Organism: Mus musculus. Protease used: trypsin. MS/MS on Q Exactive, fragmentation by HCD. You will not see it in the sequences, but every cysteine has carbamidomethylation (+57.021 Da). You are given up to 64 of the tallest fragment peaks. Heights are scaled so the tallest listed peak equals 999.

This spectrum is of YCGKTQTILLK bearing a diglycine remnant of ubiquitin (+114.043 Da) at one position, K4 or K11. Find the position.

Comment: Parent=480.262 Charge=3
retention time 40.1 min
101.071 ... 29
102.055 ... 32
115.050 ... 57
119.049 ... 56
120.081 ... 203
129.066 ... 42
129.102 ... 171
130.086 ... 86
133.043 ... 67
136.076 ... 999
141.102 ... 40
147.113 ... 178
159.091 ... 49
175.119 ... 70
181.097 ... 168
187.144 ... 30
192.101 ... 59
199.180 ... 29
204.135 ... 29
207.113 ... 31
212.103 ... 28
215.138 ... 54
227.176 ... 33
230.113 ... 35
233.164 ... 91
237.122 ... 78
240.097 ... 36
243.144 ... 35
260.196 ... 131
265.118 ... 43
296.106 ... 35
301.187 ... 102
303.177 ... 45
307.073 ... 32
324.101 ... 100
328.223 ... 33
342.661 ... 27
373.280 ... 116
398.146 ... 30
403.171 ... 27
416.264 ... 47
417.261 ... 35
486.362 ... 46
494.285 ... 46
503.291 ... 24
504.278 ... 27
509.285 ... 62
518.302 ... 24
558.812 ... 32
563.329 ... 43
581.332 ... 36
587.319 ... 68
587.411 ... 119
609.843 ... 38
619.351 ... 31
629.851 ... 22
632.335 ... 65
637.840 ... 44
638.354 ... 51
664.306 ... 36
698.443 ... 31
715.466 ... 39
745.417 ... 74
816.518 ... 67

A fit to y1 at 147.113, y2 at 260.196 and y5 at 587.411 is obtained with K4 and not with K11. Position of the modification: K4. Written out: YCGK(gg)TQTILLK.

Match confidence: 0.99
Fragment ions: 147.11 y1; 260.20 y2; 373.28 y3; 187.14 y3^2; 486.36 y4; 587.41 y5; 715.47 y6; 816.52 y7; 638.35 y10^2; 324.10 b2; 129.10 y1-18; 130.09 y1-17; 698.44 y6-17; 296.11 a2; 199.18 IL-28 internal; 212.10 TQ-18 internal; 215.14 TI internal; 227.18 IL internal; 230.11 TQ internal; 328.22 TIL internal; 101.07 Imm-Q; 133.04 Imm-C(cam); 136.08 Imm-Y